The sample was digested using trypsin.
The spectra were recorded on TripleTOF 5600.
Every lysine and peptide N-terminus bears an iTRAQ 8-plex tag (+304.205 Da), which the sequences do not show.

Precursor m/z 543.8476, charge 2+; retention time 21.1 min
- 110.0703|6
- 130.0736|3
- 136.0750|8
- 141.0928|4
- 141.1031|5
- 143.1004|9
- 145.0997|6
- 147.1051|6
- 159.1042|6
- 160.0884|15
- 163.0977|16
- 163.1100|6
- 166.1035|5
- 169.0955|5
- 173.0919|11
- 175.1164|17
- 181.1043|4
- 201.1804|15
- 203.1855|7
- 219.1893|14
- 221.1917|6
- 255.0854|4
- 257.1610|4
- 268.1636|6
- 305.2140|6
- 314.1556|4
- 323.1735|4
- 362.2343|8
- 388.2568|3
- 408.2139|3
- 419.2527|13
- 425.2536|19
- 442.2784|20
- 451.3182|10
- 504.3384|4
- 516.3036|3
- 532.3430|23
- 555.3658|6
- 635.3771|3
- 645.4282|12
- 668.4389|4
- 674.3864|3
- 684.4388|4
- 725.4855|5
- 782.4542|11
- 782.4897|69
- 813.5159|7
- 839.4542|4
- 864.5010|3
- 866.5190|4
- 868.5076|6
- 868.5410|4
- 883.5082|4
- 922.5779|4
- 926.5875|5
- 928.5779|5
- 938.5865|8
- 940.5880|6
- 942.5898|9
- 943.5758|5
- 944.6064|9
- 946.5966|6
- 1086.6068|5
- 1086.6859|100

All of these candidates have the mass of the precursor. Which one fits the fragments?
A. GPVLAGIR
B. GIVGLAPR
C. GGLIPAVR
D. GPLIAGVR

Answer: C (GGLIPAVR). Match counts for b and y ions: 2 for A, 3 for B, 9 for C and 3 for D.

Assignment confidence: 99%
Interpreted peaks: {"175.1164": "y1", "257.1610": "y2-NH3", "305.2140": "whole tag", "362.2343": "b1", "419.2527": "b2", "425.2536": "y4-NH3", "442.2784": "y4", "504.3384": "a3", "532.3430": "b3", "555.3658": "y5", "645.4282": "b4", "668.4389": "y6", "813.5159": "b6"}